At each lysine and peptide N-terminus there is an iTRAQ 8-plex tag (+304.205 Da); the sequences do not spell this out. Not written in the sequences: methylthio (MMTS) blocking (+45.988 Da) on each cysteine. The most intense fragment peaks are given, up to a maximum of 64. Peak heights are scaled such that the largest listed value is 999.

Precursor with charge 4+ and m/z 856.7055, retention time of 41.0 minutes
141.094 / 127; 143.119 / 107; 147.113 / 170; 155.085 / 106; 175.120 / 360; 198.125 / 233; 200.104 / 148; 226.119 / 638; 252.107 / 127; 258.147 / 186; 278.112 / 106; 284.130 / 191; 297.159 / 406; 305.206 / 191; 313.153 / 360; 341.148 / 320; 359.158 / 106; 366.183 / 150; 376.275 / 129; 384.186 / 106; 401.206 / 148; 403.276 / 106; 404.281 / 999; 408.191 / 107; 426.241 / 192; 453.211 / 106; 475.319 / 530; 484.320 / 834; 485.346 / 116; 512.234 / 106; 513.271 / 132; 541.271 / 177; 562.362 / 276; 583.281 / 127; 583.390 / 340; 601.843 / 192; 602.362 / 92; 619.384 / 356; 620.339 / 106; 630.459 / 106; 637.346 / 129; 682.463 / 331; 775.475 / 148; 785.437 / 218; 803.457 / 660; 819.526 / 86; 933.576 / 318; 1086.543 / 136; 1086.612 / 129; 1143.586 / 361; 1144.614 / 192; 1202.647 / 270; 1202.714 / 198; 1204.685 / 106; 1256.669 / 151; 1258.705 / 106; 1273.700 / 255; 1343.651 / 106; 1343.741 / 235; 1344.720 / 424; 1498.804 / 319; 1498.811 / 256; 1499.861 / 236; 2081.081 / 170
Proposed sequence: VASGPSPGEGISPQSAQAPQAPGDNHVVPVLR
How sure: high
Close rivals: none close
Calculated mass: 3422.7849 Da
Precursor error: +2.3 ppm
Cleavages seen: 17 of 31
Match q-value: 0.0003
Precursor neutral mass: 3422.793 Da
Stretches of unproven order: S3-G4, P5-S6, P7-G10, P13-Q17, P19-Q20, P22-D24, P29-L31
Peaks accounted for: 404.281: b1 | 484.320: y4 | 803.457: b6 | 226.119: int(PQ) | 475.319: b2 | 1143.586: b10 | 175.120: y1 | 313.153: int(SPQ) | 619.384: b4 | 583.390: y5 | 682.463: y6 | 341.148: int(PGEG) | 933.576: y8 | 1202.647: y11 | 1498.811: y14 | 1273.700: y12 | 198.125: int(PQ-CO) | 785.437: y15++ | 601.843: y11++ | 2081.081: y20 | 1256.669: b11 | 200.104: int(AQ) | 637.346: y12++ | 252.107: int(NH) | 583.281: int(PQSAQA) | 384.186: int(PQSA) | 819.526: y7

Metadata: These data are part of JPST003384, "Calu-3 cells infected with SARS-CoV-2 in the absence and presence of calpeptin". Species of origin: Homo sapiens. Recorded for this sample: strain: Calu-3; material: cells. The peptides result from digestion with trypsin. Instrument for these spectra: TripleTOF 5600.